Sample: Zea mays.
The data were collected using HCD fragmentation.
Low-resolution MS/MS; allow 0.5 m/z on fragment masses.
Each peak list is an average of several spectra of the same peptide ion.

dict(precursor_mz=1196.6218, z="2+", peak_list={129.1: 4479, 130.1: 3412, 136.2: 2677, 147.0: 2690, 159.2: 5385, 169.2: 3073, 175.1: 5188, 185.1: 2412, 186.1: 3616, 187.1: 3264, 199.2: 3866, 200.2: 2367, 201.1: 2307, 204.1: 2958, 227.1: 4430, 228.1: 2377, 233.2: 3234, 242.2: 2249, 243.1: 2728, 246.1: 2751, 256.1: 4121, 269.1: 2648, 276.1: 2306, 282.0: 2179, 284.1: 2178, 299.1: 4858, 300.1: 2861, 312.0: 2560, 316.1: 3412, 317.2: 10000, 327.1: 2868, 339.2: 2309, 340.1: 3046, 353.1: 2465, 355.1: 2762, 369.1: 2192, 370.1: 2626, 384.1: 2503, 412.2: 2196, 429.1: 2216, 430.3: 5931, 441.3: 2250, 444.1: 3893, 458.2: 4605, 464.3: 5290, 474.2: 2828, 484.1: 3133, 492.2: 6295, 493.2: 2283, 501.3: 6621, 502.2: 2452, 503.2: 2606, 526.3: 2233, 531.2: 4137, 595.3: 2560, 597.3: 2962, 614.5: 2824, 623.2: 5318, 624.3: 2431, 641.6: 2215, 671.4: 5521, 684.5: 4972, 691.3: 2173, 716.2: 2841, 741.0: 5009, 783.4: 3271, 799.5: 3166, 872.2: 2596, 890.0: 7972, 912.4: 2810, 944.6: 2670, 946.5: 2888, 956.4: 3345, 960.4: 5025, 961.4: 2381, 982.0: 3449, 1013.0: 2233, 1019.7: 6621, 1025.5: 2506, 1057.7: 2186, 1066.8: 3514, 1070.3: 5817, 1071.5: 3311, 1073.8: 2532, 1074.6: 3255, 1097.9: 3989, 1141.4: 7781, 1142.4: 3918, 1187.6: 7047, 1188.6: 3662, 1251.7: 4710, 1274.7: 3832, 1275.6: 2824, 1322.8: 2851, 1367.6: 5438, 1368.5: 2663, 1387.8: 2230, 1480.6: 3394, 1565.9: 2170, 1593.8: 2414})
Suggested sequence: VVGVHMC[+57.0215]GDDAPEIIQGIAIAVK
Confidence in the match: 99%
Modified residues: carbamidomethylation on C7; Explained intensity: 49%
Peak identities:
y1-H2O+	129.1
y1+	147.0
b2+	199.2
y2+	246.1
b3+	256.1
y3-H2O+	299.1
y3+	317.2
a4+	327.1
b4+	355.1
y4-H2O+	412.2
y4+	430.3
a5+	464.3
b5-H2O+	474.2
b5+	492.2
b5+ iso1	493.2
y5+	501.3
y5+ iso1	502.2
a6+	595.3
y6-NH3+	597.3
b6+	623.2
b6+ iso1	624.3
y7+	671.4
b7+	783.4
y8+	799.5
b17++	890.0
y9+	912.4
b18++	946.5
b19++	982.0
y19++	1019.7
y10+	1025.5
b10+	1070.3
b10+ iso1	1071.5
b11+	1141.4
b11+ iso1	1142.4
p-H2O++	1187.6
y12+	1251.7
y13+	1322.8
b13+	1367.6
b13+ iso1	1368.5
b14+	1480.6
b15+	1593.8